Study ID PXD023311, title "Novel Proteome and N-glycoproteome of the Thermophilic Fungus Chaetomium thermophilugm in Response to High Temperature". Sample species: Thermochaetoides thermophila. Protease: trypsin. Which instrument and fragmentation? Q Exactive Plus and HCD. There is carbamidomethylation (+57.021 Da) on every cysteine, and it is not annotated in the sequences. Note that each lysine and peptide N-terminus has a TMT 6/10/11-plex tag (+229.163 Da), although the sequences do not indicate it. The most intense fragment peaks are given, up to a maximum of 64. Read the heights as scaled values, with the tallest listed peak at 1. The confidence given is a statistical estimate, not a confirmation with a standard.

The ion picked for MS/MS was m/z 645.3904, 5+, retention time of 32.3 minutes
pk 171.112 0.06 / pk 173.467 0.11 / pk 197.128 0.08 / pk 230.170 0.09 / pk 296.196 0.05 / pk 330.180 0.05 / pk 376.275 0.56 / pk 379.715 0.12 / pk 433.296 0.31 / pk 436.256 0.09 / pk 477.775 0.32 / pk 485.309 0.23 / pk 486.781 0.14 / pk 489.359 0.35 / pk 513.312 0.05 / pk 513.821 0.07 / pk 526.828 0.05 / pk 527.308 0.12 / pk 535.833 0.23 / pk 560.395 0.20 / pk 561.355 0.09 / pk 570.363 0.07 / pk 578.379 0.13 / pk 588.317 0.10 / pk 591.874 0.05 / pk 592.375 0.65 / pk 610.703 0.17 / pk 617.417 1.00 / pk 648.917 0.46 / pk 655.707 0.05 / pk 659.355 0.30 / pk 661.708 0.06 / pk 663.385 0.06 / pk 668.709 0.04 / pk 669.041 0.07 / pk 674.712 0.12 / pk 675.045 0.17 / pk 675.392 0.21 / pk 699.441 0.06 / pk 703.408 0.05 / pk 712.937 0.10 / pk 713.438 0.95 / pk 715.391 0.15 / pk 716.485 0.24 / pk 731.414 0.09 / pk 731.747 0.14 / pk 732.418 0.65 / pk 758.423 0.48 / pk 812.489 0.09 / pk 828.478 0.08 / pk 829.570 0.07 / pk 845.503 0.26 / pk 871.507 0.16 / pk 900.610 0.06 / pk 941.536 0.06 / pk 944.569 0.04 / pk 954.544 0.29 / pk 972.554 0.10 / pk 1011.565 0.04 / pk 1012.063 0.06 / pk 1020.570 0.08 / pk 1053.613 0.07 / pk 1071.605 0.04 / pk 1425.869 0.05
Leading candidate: IKPGDTLIEPTSGNTGIGLALVGAIK, almost certain, 99%
Modified residues: only the fixed ones
Calculated mass: 3221.9207 Da
Backbone bonds with an ion: 15 of 25
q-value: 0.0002
Protein match: Cystathionine beta-synthase (CTHT_0022050, G0S402)
Protein positions: 81-106
Organism: Chaetomium thermophilum
Assigned peaks:
pk 171.112 0.06 = int(GI) / pk 173.467 0.11 = ? / pk 197.128 0.08 = ? / pk 230.170 0.09 = intact tag / pk 296.196 0.05 = ? / pk 330.180 0.05 = ? / pk 376.275 0.56 = y1 / pk 379.715 0.12 = ? / pk 433.296 0.31 = ? / pk 436.256 0.09 = ? / pk 477.775 0.32 = ? / pk 485.309 0.23 = b5²⁺ / pk 486.781 0.14 = ? / pk 489.359 0.35 = y2 / pk 513.312 0.05 = ? / pk 513.821 0.07 = ? / pk 526.828 0.05 = b6-H2O²⁺ / pk 527.308 0.12 = ? / pk 535.833 0.23 = b6²⁺ / pk 560.395 0.20 = y3 / pk 561.355 0.09 = ? / pk 570.363 0.07 = ? / pk 578.379 0.13 = ? / pk 588.317 0.10 = ? / pk 591.874 0.05 = ? / pk 592.375 0.65 = b7²⁺ / pk 610.703 0.17 = ? / pk 617.417 1.00 = y4 / pk 648.917 0.46 = b8²⁺ / pk 655.707 0.05 = ? / pk 659.355 0.30 = ? / pk 661.708 0.06 = ? / pk 663.385 0.06 = ? / pk 668.709 0.04 = ? / pk 669.041 0.07 = ? / pk 674.712 0.12 = ? / pk 675.045 0.17 = ? / pk 675.392 0.21 = ? / pk 699.441 0.06 = ? / pk 703.408 0.05 = ? / pk 712.937 0.10 = ? / pk 713.438 0.95 = b9²⁺ / pk 715.391 0.15 = ? / pk 716.485 0.24 = y5 / pk 731.414 0.09 = ? / pk 731.747 0.14 = ? / pk 732.418 0.65 = ? / pk 758.423 0.48 = ? / pk 812.489 0.09 = b11²⁺ / pk 828.478 0.08 = ? / pk 829.570 0.07 = y6 / pk 845.503 0.26 = ? / pk 871.507 0.16 = ? / pk 900.610 0.06 = y7 / pk 941.536 0.06 = b14²⁺ / pk 944.569 0.04 = ? / pk 954.544 0.29 = ? / pk 972.554 0.10 = ? / pk 1011.565 0.04 = b16-H2O²⁺ / pk 1012.063 0.06 = b16-NH3²⁺ / pk 1020.570 0.08 = b16²⁺ / pk 1053.613 0.07 = ? / pk 1071.605 0.04 = ? / pk 1425.869 0.05 = b9